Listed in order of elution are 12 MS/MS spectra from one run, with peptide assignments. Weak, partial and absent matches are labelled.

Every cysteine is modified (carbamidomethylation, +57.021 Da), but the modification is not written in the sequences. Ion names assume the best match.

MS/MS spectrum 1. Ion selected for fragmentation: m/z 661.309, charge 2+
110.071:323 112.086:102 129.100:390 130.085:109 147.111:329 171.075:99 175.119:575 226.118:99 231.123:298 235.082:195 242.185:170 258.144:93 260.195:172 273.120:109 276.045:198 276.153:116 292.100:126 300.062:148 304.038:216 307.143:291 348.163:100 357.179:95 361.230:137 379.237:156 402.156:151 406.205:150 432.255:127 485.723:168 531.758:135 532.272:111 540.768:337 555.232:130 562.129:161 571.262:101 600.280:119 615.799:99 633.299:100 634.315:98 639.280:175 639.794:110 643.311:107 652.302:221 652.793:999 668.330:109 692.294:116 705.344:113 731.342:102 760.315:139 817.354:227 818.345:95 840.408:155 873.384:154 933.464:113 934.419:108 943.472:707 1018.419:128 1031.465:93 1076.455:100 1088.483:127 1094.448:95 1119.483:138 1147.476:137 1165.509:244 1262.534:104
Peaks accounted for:
y1 +R 175.12
y9 1094.45
y10 +A 1165.51
b6 731.34
b9 +QCG 1076.46
b10 +A 1147.48
b5-17(2+) 307.14
b6-18(2+) 357.18
prec-18(2+) 652.30
prec-17(2+) 652.79
imm. R-17 112.09
ID: RAECLTQCGAR (prob. 90%)
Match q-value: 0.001 | Observed mass: 1320.603 Da

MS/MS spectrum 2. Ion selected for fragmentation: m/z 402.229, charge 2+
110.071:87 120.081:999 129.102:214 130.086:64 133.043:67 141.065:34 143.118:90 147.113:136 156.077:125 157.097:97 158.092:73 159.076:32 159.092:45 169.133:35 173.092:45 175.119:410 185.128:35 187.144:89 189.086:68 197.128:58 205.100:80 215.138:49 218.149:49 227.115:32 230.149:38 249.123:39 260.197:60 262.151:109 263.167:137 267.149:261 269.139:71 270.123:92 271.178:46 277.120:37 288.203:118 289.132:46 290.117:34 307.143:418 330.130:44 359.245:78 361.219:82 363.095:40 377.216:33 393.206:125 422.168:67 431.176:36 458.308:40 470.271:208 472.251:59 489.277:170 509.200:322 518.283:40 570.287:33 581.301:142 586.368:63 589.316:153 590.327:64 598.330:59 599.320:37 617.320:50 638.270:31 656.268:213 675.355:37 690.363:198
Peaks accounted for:
y1 +K 147.11
y2 +L 260.20
y4 +EE 518.28
y5 +A 589.32
y6 +T 690.36
b2 +IT 215.14
y1-18 129.10
y1-17 130.09
b2-18 197.13
a2 187.14
ID: ITAEELK (prob. 60%); else LTAEEIK (prob. 30%)
Observed mass: 802.443 Da

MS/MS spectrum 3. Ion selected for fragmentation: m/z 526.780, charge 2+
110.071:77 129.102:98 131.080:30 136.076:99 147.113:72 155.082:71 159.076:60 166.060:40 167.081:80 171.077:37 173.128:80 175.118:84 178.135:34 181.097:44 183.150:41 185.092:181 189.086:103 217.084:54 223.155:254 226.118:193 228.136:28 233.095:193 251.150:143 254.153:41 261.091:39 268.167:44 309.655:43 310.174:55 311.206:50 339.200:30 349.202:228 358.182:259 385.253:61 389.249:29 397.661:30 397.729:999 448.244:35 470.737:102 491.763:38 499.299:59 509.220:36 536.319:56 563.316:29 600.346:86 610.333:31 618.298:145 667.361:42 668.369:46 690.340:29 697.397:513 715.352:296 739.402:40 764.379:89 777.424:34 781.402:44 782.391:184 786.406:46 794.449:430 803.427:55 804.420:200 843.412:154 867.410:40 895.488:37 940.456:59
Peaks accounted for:
y1 +K 147.11
y3 +NK 389.25
y4 +F 536.32
y5 +M 667.36
y6 +N 781.40
b2 +AS 159.08
y1-18 129.10
y6-17 764.38
b3-18 254.15
a2 131.08
ID: ASLNMFNKK (prob. 90%)
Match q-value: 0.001 | Observed mass: 1051.545 Da

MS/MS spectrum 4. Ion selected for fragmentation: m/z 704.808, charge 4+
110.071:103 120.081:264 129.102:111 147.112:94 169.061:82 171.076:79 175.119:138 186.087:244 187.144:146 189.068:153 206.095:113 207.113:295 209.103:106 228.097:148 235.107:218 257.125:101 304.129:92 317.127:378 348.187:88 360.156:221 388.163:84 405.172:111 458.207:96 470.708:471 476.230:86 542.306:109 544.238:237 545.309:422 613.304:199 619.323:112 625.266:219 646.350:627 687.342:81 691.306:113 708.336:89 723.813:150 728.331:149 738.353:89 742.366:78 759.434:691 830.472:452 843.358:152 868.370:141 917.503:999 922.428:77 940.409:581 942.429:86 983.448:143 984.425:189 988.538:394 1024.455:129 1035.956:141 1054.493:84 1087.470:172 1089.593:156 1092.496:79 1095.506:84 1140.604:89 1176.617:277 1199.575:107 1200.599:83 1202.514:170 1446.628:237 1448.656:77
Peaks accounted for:
y1 +K 147.11
y3 +NS 348.19
y5 +HQ 613.30
y6 +D 728.33
y7 +D 843.36
y8 +P 940.41
y8(2+) 470.71
y9 +F 1087.47
y9(2+) 544.24
y10 +D 1202.51
y12 +PF 1446.63
y12(2+) 723.81
y18(2+) 1035.96
y19(2+) +I 1092.50
b2 +MG 189.07
b3 +Q 317.13
b4 +A 388.16
y1-18 129.10
internal GQA 257.13
internal PFD 360.16
imm. H 110.07
imm. F 120.08
ID: MGQAGSTISNSHAQPFDFPDDHQNSK (prob. 90%)
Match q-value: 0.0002 | Observed mass: 2815.203 Da

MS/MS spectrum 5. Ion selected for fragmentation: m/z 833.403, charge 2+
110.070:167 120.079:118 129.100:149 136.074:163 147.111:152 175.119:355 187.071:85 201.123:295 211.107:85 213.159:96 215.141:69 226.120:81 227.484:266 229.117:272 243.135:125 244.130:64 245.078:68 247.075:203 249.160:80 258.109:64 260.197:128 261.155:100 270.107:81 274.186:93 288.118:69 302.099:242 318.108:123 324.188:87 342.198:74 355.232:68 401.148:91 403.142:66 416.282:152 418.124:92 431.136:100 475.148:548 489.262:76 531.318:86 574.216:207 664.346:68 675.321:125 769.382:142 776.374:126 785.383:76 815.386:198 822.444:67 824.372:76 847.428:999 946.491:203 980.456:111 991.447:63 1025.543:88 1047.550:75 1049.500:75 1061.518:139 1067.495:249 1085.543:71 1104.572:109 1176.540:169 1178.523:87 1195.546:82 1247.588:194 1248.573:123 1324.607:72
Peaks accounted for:
y1 +K 147.11
y2 +N 261.16
y4 +DI 489.26
y6 +AD 675.32
y7 +T 776.37
y9 +GF 980.46
y10 +S 1067.50
y11 +Q 1195.55
y12 +E 1324.61
b2 +EV 229.12
b3 +L 342.20
b9 991.45
y1-18 129.10
y2-17 244.13
y10-18 1049.50
y11-17 1178.52
b2-18 211.11
b3-18 324.19
a2 201.12
internal TAD-18 270.11
internal TAD 288.12
internal TADD 403.14
imm. F 120.08
ID: EVLEQSGFTADDINK (prob. 99%)
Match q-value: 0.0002 | Observed mass: 1664.791 Da

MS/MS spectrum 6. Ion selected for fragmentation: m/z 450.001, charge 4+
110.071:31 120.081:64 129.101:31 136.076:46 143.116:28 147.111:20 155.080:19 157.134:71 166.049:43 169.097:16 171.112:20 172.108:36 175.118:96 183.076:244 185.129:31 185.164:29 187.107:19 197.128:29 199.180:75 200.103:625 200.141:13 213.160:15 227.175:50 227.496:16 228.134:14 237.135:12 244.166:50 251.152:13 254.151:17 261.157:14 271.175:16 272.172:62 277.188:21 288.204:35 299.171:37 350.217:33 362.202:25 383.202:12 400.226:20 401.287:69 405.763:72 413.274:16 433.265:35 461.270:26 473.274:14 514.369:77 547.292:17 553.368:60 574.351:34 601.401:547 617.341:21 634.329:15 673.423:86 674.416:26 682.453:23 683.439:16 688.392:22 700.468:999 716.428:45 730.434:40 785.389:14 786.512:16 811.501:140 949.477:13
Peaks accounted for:
y1 +R 175.12
y2 +P 272.17
y3 +Q 400.23
y4 +F 547.29
y5 +S 634.33
y8 +PAF 949.48
b2 +VL 213.16
b3 +H 350.22
b9(2+) 473.27
y3-17 383.20
b12-17(2+) 617.34
a2 185.16
imm. H 110.07
imm. F 120.08
ID: VLHVVGDKPAFSFQPR (prob. 90%)
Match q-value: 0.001 | Observed mass: 1795.975 Da
Likely interfering peptide: AQVSLLIR (2+, m/z 450.29): b2 200.10, y2 288.20, b3 299.17, y3 401.29, y4 514.37, y5 601.40, y6 700.47

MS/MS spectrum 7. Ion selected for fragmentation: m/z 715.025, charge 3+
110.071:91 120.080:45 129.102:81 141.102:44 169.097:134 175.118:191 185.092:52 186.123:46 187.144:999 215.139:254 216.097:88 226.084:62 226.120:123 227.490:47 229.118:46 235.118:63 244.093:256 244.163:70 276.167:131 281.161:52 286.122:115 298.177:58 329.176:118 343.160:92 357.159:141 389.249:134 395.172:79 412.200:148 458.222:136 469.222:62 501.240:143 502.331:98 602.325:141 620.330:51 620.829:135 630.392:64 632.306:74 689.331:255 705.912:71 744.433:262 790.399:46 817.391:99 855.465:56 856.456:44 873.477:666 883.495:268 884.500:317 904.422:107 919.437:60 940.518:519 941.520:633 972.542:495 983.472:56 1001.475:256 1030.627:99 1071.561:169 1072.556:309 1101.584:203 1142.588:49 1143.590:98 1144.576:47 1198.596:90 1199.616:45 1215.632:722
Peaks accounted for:
y1 +R 175.12
y7 632.31
y8 +G 689.33
y9 +Q 817.39
y10 +S 904.42
y11 +P 1001.48
y11(2+) 501.24
b2 +LT 215.14
b10 1071.56
b11 +A 1142.59
y11-18 983.47
b3-18 298.18
a2 187.14
internal GAS 216.10
internal AEAA 343.16
ID: LTTIIEEAEAAPSQGGGASGQR (prob. 90%)
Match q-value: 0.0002 | Observed mass: 2142.053 Da
Likely interfering peptide: MGPAMGPALGAGIER (2+, m/z 714.36): b3 286.12, b4 357.16, y6 602.33, y9 883.50, y10 940.52

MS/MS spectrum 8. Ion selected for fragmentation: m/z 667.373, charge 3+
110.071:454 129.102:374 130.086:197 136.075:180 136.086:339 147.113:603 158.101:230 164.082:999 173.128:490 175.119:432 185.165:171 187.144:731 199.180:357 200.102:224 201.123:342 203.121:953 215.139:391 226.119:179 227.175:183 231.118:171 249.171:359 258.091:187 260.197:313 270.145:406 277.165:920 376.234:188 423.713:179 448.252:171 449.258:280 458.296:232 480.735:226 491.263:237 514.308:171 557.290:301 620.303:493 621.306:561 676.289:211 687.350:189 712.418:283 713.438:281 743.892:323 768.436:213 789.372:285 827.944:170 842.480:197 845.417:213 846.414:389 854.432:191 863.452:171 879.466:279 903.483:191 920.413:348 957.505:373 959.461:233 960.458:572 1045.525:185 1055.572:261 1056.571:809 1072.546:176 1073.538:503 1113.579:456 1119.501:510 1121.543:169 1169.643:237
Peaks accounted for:
y1 +R 175.12
y7 879.47
y9 +PH 1113.58
y9(2+) 557.29
y11(2+) +IM(ox) 687.35
y12(2+) +I 743.89
b2 +LS 201.12
b3-18 270.15
a2 173.13
imm. H 110.07
ID: LSSLIIIM(ox)PHHVEPLER (prob. 90%)
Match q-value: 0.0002 | Observed mass: 1999.097 Da

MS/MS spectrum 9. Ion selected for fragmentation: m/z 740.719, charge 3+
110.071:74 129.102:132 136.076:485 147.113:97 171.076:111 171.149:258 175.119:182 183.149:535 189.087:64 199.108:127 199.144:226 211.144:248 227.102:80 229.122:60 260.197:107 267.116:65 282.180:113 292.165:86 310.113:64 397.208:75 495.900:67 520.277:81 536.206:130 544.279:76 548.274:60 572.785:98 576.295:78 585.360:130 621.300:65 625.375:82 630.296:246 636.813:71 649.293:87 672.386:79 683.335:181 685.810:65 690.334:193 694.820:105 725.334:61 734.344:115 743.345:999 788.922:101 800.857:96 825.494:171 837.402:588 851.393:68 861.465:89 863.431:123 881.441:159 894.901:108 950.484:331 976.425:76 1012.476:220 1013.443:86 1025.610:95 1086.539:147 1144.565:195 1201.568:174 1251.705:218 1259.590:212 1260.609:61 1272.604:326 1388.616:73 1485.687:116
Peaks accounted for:
y1 +R 175.12
y5 625.38
y7 +SL 825.49
y9 +SI 1025.61
y11 +PE 1251.71
y14(2+) +PNN 788.92
b2 +VV 199.14
a2 171.15
imm. H 110.07
ID: VVVGECPNNPESISLTVLHR (prob. 90%)
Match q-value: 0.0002 | Observed mass: 2219.135 Da

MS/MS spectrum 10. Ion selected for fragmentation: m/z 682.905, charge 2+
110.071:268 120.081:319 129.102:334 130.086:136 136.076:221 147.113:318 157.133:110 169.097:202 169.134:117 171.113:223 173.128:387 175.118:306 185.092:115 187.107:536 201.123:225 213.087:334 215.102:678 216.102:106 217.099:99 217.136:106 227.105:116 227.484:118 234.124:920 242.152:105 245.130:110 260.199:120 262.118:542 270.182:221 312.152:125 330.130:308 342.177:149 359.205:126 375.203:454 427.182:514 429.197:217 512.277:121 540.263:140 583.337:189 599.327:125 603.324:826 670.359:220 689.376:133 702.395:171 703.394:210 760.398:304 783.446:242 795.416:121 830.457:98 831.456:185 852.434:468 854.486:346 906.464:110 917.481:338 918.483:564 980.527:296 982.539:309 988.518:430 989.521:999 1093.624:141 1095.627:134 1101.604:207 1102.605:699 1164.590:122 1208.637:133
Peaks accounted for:
y1 +R 175.12
y5 599.33
y6 +A 670.36
y7 +L 783.45
y8 +A 854.49
y9 +Q 982.54
y10 +L 1095.63
b2 +VA 171.11
b3 +V 270.18
imm. H 110.07
ID: VAVLQALASTVHR (prob. 90%)
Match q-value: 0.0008 | Observed mass: 1363.795 Da
Likely interfering peptide: NFLASQVPFPSR (2+, m/z 681.86): b2 262.12, y3 359.21, b3 375.20, y5 603.32, y6 702.40, b7 760.40, y7 830.46, y8 917.48, y9 988.52, y10 1101.60

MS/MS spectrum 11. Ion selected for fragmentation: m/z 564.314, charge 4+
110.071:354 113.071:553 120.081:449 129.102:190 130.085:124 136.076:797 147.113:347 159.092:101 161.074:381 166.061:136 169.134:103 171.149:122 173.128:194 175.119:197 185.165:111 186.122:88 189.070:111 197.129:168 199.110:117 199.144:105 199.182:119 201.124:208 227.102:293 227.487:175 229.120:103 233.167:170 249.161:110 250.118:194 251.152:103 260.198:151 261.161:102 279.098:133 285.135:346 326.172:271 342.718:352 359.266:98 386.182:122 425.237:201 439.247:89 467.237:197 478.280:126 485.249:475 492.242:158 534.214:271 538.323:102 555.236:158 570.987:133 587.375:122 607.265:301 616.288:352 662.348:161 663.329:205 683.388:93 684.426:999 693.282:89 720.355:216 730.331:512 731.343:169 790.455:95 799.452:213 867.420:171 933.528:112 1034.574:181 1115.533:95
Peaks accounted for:
y1 +K 147.11
y4 +PPH 478.28
y8 933.53
y9 +T 1034.57
b2 +GM 189.07
y1-18 129.10
y1-17 130.09
b6-18 662.35
b6-17 663.33
a2 161.07
imm. H 110.07
ID: GMQLLHIDAQLTDALRPPHK (prob. 90%)
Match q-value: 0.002 | Observed mass: 2253.227 Da

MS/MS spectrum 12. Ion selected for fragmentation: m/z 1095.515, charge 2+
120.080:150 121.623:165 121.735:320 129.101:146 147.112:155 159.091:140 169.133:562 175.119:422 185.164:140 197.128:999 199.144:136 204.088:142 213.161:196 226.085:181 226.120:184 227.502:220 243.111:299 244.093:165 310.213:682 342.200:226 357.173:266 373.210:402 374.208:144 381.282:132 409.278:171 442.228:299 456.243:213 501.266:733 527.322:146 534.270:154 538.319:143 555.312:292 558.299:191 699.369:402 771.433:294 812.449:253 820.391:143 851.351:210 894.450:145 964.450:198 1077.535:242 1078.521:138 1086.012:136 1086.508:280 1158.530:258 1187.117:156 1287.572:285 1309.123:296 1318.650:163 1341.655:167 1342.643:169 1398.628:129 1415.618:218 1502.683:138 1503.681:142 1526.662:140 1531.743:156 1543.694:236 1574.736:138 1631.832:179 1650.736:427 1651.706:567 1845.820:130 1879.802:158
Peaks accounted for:
y1 +R 175.12
y7 851.35
y8 +L 964.45
y10 +GH 1158.53
y11 +E 1287.57
y12 +Q 1415.62
y13 +Q 1543.69
b4 534.27
y13-17 1526.66
prec-18(2+) 1086.51
imm. F 120.08
imm. W 159.09
ID: IFSWLQQEGHLSEEEMAR (prob. 90%)
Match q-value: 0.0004 | Observed mass: 2189.015 Da

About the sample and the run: Biological source: Bos taurus. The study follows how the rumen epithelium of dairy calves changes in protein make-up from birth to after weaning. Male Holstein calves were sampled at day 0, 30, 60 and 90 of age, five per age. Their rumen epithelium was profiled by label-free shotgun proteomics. Sample details: strain: Holstein; material: rumen epithelium. The proteins had been digested by trypsin. The fragmentation method was HCD, and the measurements were made on Q Exactive HF.